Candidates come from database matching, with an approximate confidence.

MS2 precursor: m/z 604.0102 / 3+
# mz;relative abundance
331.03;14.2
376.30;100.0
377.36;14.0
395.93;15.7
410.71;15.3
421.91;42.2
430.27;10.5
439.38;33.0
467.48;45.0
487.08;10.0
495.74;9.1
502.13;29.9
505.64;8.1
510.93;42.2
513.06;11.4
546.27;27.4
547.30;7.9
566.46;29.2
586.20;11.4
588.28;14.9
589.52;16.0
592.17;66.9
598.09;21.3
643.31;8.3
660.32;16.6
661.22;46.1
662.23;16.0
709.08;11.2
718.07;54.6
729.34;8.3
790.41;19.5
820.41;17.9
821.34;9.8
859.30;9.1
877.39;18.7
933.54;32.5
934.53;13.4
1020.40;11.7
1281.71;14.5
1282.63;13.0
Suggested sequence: [TMT6plex]-AVLFC[Carbamidomethyl]LSEDK[Acetyl]K[TMT6plex] (99%)
Mods: a TMT 6/10/11-plex tag on the N-terminus, carbamidomethylation on C5, acetylation on K10 and a TMT 6/10/11-plex tag on K11
Calculated mass: 1809.0112 Da
Species: Homo sapiens
Precursor neutral mass: 1809.009 Da
Fragment ions:
376.30 y1
546.27 y2
661.22 y3
790.41 y4
395.93 y4++
877.39 y5
439.38 y5++
495.74 y6++
660.32 b4
820.41 b5
410.71 b5++
933.54 b6
467.48 b6++
1020.40 b7
510.93 b7++
718.07 b10++
643.31 y3-H2O
430.27 y5-H2O++
566.46 b8-H2O++
598.09 parent-H2O+++
377.36 y1 M+1
547.30 y2 M+1
662.23 y3 M+1
821.34 b5 M+1
934.53 b6 M+1

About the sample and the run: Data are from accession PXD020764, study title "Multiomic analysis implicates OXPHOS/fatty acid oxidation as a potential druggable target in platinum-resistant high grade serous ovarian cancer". Species sampled: Homo sapiens. Sample details: material: cells; health: high grade serous ovarian cancer; extract: acetyl-lysine peptide enrichment (acetylome); multiplexed conditions: cell line pairs (platinum-sensitive and resistant), carboplatin 8 h, 24 h or vehicle, plus bridge channel. The protease here was trypsin. MS instrument: Orbitrap Fusion | fragmentation: CID. Fragment m/z values are accurate only to about 0.5.